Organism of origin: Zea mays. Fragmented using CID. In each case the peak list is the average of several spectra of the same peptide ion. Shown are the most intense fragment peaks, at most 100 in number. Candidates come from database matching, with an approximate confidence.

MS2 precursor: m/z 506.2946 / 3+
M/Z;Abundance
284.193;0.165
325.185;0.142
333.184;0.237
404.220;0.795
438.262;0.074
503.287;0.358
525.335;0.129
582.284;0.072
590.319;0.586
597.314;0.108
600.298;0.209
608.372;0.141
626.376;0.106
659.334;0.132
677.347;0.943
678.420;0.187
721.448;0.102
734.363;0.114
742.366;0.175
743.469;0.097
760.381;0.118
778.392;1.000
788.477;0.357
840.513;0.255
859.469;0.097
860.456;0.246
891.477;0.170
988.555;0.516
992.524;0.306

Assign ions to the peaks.
* 333.184 = y3
* 404.220 = y4
* 503.287 = y5
* 590.319 = y6
* 677.347 = y7
* 778.392 = y8
* 891.477 = y9
* 992.524 = y10
* 284.193 = b3
* 525.335 = b5
* 626.376 = b6
* 840.513 = b8
* 659.334 = y7-H2O
* 760.381 = y8-H2O
* 608.372 = b6-H2O
* 721.448 = b7-H2O

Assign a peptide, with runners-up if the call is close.
GLLLQTLTSSVASAR
Confidence: almost certain

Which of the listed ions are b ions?
b3, b5, b6 and b8.